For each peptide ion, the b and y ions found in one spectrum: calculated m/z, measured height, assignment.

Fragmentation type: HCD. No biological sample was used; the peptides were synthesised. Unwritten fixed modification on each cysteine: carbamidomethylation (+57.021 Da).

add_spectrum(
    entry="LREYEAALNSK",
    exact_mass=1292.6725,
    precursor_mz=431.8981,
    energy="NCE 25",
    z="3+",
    peaks=[
    (147.1128, 500, "y1"),
    (231.1396, 600, "y4 2+"),
    (234.1448, 1899, "y2"),
    (266.6581, 1300, "y5 2+"),
    (270.1924, 800, "b2"),
    (281.6528, 300, "b4 2+"),
    (302.1767, 800, "y6 2+"),
    (346.1741, 2300, "b5 2+"),
    (348.1878, 4599, "y3"),
    (381.6927, 1100, "b6 2+"),
    (399.2350, 2099, "b3"),
    (417.2112, 200, "b7 2+"),
    (461.2718, 9101, "y4"),
    (532.3090, 9999, "y5"),
    (562.2984, 6601, "b4"),
    (590.8015, 500, "y10 2+"),
    (603.3461, 8300, "y6"),
    (691.3409, 7099, "b5"),
    (732.3887, 500, "y7"),
    (762.3781, 3501, "b6"),
    (833.4152, 1100, "b7")
]
)

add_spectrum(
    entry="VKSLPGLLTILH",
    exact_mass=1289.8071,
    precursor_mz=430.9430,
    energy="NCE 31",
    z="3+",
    peaks=[
    (156.0768, 9999, "y1"),
    (228.1707, 500, "b2"),
    (242.1499, 500, "y4 2+"),
    (269.1608, 6000, "y2"),
    (298.6920, 500, "y5 2+"),
    (315.2027, 200, "b3"),
    (348.2262, 200, "b7 2+"),
    (382.2449, 2199, "y3"),
    (428.2867, 700, "b4"),
    (432.2711, 500, "y8 2+"),
    (483.2926, 7001, "y4"),
    (582.3610, 3000, "b6"),
    (596.3766, 3200, "y5"),
    (695.4450, 2400, "b7"),
    (709.4607, 300, "y6"),
    (766.4822, 300, "y7"),
    (808.5291, 100, "b8"),
    (863.5349, 200, "y8")
]
)

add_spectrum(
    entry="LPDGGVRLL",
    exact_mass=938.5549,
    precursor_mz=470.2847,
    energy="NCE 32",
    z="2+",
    peaks=[
    (132.1019, 200, "y1"),
    (211.1441, 300, "b2"),
    (245.1860, 100, "y2"),
    (326.1711, 200, "b3"),
    (348.1954, 200, "b7 2+"),
    (401.2871, 200, "y3"),
    (404.7374, 600, "b8 2+"),
    (413.7427, 9999, "y8 2+"),
    (500.3555, 100, "y4"),
    (557.3770, 400, "y5"),
    (614.3984, 2700, "y6"),
    (729.4254, 7900, "y7"),
    (808.4676, 100, "b8"),
    (826.4781, 1600, "y8")
]
)

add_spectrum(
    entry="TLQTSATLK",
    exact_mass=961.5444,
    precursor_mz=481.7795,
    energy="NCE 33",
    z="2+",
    peaks=[
    (147.1128, 2400, "y1"),
    (215.1390, 6000, "b2"),
    (260.1605, 200, "y5 2+"),
    (260.1969, 2300, "y2"),
    (343.1976, 800, "b3"),
    (361.2445, 2600, "y3"),
    (374.7136, 500, "y7 2+"),
    (431.2556, 400, "y8 2+"),
    (432.2816, 1300, "y4"),
    (519.3137, 3100, "y5"),
    (620.3614, 7597, "y6"),
    (748.4199, 9999, "y7"),
    (861.5040, 400, "y8")
]
)

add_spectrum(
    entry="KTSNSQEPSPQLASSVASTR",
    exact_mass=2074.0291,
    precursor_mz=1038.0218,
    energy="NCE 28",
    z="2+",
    peaks=[
    (175.1190, 729, "y1"),
    (230.1499, 208, "b2"),
    (276.1666, 312, "y2"),
    (363.1987, 833, "y3"),
    (431.2249, 208, "b4"),
    (434.2358, 1146, "y4"),
    (518.2569, 312, "b5"),
    (533.3042, 208, "y5"),
    (620.3362, 625, "y6"),
    (646.3155, 1146, "b6"),
    (707.3682, 1562, "y7"),
    (775.3581, 7397, "b7"),
    (778.4053, 1875, "y8"),
    (891.4894, 729, "y9"),
    (923.4505, 729, "y18 2+"),
    (959.4429, 1562, "b9"),
    (973.9743, 1146, "y19 2+"),
    (1116.6007, 2707, "y11"),
    (1184.5542, 312, "b11"),
    (1203.6328, 312, "y12"),
    (1297.6383, 312, "b12"),
    (1300.6855, 9999, "y13"),
    (1368.6754, 729, "b13"),
    (1429.7281, 1459, "y14")
]
)

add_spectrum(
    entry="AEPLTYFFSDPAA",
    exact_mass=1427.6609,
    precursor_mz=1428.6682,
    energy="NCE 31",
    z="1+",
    peaks=[
    (201.0870, 1200, "b2"),
    (258.1448, 9999, "y3"),
    (298.1397, 2099, "b3"),
    (373.1718, 1500, "y4"),
    (411.2238, 800, "b4"),
    (512.2715, 2500, "b5"),
    (675.3348, 4499, "b6"),
    (754.3406, 1400, "y7"),
    (822.4033, 4599, "b7"),
    (969.4716, 1400, "b8"),
    (1228.5885, 1000, "y11")
]
)

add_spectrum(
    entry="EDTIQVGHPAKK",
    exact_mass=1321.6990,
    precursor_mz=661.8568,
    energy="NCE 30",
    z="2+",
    peaks=[
    (147.1128, 2900, "y1"),
    (245.0768, 2800, "b2"),
    (275.2078, 1000, "y2"),
    (346.1245, 6098, "b3"),
    (346.2449, 900, "y3"),
    (432.7561, 800, "y8 2+"),
    (443.2976, 9999, "y4"),
    (459.2086, 700, "b4"),
    (489.2982, 2199, "y9 2+"),
    (539.8220, 6401, "y10 2+"),
    (580.3566, 1000, "y5"),
    (587.2672, 900, "b5"),
    (588.8040, 700, "b11 2+"),
    (597.3355, 2199, "y11 2+"),
    (637.3780, 9101, "y6"),
    (736.4464, 8300, "y7"),
    (864.5050, 8100, "y8"),
    (880.4159, 3100, "b8"),
    (977.5891, 1899, "y9"),
    (1048.5059, 700, "b10"),
    (1078.6367, 900, "y10"),
    (1176.6007, 1100, "b11")
]
)

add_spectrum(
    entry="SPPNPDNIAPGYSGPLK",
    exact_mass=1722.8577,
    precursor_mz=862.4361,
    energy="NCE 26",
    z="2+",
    peaks=[
    (147.1128, 233, "y1"),
    (185.0921, 4419, "b2"),
    (282.1448, 930, "b3"),
    (357.2496, 233, "y3"),
    (396.1878, 3952, "b4"),
    (414.2711, 698, "y4"),
    (501.3031, 930, "y5"),
    (608.2675, 465, "b6"),
    (664.8459, 1628, "y13 2+"),
    (721.3879, 233, "y7"),
    (721.8674, 233, "y14 2+"),
    (722.3104, 465, "b7"),
    (770.3937, 4882, "y15 2+"),
    (818.4407, 7206, "y8"),
    (818.9201, 9999, "y16 2+"),
    (835.3945, 1395, "b8"),
    (889.4778, 4419, "y9"),
    (906.4316, 1860, "b9"),
    (1002.5618, 930, "y10"),
    (1116.6047, 1163, "y11"),
    (1231.6317, 465, "y12"),
    (1328.6844, 6044, "y13"),
    (1442.7274, 930, "y14"),
    (1539.7802, 4419, "y15")
]
)

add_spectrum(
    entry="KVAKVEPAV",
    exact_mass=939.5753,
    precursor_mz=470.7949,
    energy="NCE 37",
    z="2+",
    peaks=[
    (118.0863, 4188, "y1"),
    (189.1234, 3955, "y2"),
    (228.1707, 1395, "b2"),
    (286.1761, 9999, "y3"),
    (299.2078, 4188, "b3"),
    (328.2105, 233, "b6 2+"),
    (357.2133, 1861, "y7 2+"),
    (376.7369, 930, "b7 2+"),
    (412.2554, 698, "b8 2+"),
    (415.2187, 1395, "y4"),
    (427.3027, 1395, "b4"),
    (526.3712, 930, "b5"),
    (642.3821, 698, "y6"),
    (655.4138, 3722, "b6"),
    (713.4192, 4650, "y7"),
    (812.4876, 1395, "y8"),
    (823.5036, 1628, "b8")
]
)

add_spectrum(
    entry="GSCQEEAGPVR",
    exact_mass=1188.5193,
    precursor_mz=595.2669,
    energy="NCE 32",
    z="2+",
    peaks=[
    (145.0608, 900, "b2"),
    (175.1190, 2300, "y1"),
    (274.1874, 200, "y2"),
    (305.0914, 1200, "b3"),
    (371.2401, 2199, "y3"),
    (428.2616, 8100, "y4"),
    (433.1500, 500, "b4"),
    (443.2249, 200, "y8 2+"),
    (499.2987, 7997, "y5"),
    (523.2402, 2800, "y9 2+"),
    (566.7562, 200, "y10 2+"),
    (628.3413, 7997, "y6"),
    (691.2352, 200, "b6"),
    (757.3839, 9999, "y7"),
    (762.2723, 200, "b7"),
    (819.2938, 100, "b8"),
    (885.4424, 5898, "y8"),
    (1045.4731, 900, "y9")
]
)

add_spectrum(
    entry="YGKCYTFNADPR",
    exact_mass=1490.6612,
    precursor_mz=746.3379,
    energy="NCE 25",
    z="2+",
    peaks=[
    (175.1190, 200, "y1"),
    (272.1717, 9999, "y2"),
    (349.1870, 300, "b3"),
    (509.2177, 600, "b4"),
    (572.2787, 200, "y5"),
    (636.2955, 300, "y10 2+"),
    (664.8062, 200, "y11 2+"),
    (672.2810, 400, "b5"),
    (719.3471, 200, "y6"),
    (773.3287, 200, "b6"),
    (820.3948, 500, "y7"),
    (920.3971, 200, "b7"),
    (983.4581, 500, "y8"),
    (1105.4772, 100, "b9"),
    (1143.4888, 900, "y9"),
    (1220.5040, 4399, "b10")
]
)

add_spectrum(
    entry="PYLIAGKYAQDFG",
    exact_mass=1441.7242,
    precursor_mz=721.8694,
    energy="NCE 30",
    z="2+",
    peaks=[
    (223.1077, 1100, "y2"),
    (261.1234, 9999, "b2"),
    (338.1347, 200, "y3"),
    (374.2074, 7900, "b3"),
    (466.1932, 300, "y4"),
    (487.2915, 1300, "b4"),
    (489.2764, 200, "b9 2+"),
    (537.2303, 200, "y5"),
    (558.3286, 700, "b5"),
    (610.8192, 800, "b11 2+"),
    (615.3501, 100, "b6"),
    (700.2937, 300, "y6"),
    (743.4450, 200, "b7"),
    (828.3887, 400, "y7"),
    (885.4101, 1899, "y8"),
    (906.5084, 300, "b8"),
    (956.4472, 3100, "y9"),
    (977.5455, 300, "b9"),
    (1069.5312, 2400, "y10"),
    (1105.6040, 300, "b10"),
    (1182.6154, 1600, "y11"),
    (1220.6310, 500, "b11"),
    (1345.6787, 400, "y12")
]
)

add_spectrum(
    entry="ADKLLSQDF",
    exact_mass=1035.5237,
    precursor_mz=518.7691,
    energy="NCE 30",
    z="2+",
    peaks=[
    (166.0863, 9999, "y1"),
    (187.0713, 1300, "b2"),
    (281.1132, 5800, "y2"),
    (314.6869, 200, "b6 2+"),
    (315.1663, 1400, "b3"),
    (378.7162, 200, "b7 2+"),
    (409.1718, 700, "y3"),
    (428.2504, 5297, "b4"),
    (436.2296, 500, "b8 2+"),
    (496.2038, 1700, "y4"),
    (541.3344, 7201, "b5"),
    (609.2878, 300, "y5"),
    (628.3665, 1000, "b6"),
    (722.3719, 300, "y6"),
    (756.4250, 1000, "b7"),
    (850.4669, 1700, "y7"),
    (871.4520, 3701, "b8"),
    (965.4938, 600, "y8")
]
)

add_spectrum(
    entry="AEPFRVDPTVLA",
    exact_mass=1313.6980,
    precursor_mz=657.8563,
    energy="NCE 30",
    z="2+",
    peaks=[
    (201.0870, 2800, "b2"),
    (203.1390, 7900, "y2"),
    (302.2074, 400, "y3"),
    (500.3079, 500, "y5"),
    (507.2562, 1200, "b9 2+"),
    (556.7904, 1500, "b10 2+"),
    (557.8164, 200, "y10 2+"),
    (601.3093, 600, "b5"),
    (615.3348, 1200, "y6"),
    (700.3777, 400, "b6"),
    (815.4046, 3701, "b7"),
    (870.5043, 200, "y8"),
    (1013.5051, 4399, "b9"),
    (1112.5735, 9999, "b10"),
    (1114.6255, 2300, "y10")
]
)